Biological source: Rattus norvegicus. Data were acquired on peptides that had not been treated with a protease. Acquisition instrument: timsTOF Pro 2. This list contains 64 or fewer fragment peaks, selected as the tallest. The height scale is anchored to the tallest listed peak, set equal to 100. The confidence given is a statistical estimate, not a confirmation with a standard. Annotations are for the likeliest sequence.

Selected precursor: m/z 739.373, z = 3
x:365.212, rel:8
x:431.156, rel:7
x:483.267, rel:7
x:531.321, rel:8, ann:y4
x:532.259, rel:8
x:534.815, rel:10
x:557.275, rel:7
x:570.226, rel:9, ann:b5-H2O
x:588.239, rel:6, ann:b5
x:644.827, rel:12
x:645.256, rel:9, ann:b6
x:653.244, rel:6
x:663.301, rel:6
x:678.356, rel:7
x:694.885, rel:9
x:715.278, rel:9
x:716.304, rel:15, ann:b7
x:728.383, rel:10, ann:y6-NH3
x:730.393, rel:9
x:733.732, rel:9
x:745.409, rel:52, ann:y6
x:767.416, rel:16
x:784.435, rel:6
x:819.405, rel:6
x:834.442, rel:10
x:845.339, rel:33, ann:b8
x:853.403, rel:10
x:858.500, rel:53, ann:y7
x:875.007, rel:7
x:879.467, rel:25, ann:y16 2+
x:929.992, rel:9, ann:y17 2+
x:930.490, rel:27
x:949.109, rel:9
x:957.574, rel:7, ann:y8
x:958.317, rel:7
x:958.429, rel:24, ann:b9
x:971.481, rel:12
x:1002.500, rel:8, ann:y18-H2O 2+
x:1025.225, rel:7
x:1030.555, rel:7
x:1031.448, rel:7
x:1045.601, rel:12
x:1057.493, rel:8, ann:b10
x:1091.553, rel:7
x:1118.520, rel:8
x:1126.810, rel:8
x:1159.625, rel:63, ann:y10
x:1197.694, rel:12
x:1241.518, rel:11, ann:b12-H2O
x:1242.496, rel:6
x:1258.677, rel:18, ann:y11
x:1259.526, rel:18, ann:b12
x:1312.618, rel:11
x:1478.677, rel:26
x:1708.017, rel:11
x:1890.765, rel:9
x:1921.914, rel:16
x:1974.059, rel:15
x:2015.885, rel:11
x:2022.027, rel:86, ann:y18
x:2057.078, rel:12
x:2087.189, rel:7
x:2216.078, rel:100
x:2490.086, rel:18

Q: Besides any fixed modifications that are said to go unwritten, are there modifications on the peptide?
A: No modification to report.

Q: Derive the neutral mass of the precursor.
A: In daltons, 2215.097, from (m/z − 1.00728) × 3.

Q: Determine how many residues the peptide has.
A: Its length is 20 residues.

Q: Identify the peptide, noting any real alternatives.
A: GHYTEGAELVDSVLDVVRKE (confidence 99%)

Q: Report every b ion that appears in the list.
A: b5, b6, b7, b8, b9, b10 and b12.

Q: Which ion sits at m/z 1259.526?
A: m/z 1259.526, ion b12, the first 12 residues (GHYTEGAELVDS), charge 1+.

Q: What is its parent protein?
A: Tubulin beta-3 chain (Tubb3, Q4QRB4), residues 104 to 123; number of other genes with the same peptide: 6.